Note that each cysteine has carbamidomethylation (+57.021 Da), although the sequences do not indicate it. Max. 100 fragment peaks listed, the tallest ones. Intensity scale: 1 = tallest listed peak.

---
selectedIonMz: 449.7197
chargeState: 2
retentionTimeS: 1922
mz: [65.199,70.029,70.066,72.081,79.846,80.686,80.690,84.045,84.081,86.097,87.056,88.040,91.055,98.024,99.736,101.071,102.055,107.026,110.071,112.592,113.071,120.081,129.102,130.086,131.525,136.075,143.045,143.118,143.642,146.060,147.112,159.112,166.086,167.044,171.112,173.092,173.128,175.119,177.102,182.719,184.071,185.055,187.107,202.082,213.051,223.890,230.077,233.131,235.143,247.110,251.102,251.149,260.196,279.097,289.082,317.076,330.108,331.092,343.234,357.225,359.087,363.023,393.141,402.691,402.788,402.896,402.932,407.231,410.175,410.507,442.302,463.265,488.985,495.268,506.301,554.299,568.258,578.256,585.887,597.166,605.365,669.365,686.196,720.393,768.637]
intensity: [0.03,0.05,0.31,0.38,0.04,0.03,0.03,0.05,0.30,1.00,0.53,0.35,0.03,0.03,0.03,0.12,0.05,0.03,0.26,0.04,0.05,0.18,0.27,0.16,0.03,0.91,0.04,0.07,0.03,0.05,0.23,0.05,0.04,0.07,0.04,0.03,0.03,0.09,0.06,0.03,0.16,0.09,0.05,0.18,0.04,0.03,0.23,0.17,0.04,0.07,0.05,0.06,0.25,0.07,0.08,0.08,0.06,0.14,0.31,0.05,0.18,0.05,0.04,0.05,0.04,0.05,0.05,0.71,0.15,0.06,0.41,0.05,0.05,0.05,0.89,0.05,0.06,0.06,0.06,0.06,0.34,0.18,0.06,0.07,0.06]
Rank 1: NDYVM(ox)IK (99%)
Modifications: oxidation on M5; Calculated monoisotopic mass: 897.4266 Da; Intensity explained: 67%; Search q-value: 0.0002; Protein match: Putative 60s ribosomal protein L3 (A0A3Q0KFH7); Observed mass: 897.425 Da; Stretches of unproven order: N1-D2
Peaks accounted for: Imm-V at 72.081; Imm-K-NH3 at 84.081; Imm-L/I at 86.097; a1 at 87.056; Imm-D at 88.040; y1-H2O at 129.102; y1-NH3 at 130.086; Imm-Y at 136.075; y1 at 147.112; a2 at 202.082; b2-NH3 at 213.051; b2 at 230.077; internal VM(ox) at 247.110; internal DY-CO at 251.102; y2 at 260.196; internal DY at 279.097; y3-CH4SO at 343.234; b3 at 393.141; y3 at 407.231; internal YVM(ox) at 410.175; y4-CH4SO at 442.302; y4 at 506.301; y5-CH4SO at 605.365; y5 at 669.365; y6-CH4SO at 720.393

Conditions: Material from Schistosoma mansoni was analysed. The digest was prepared with trypsin. The data come from Q Exactive HF.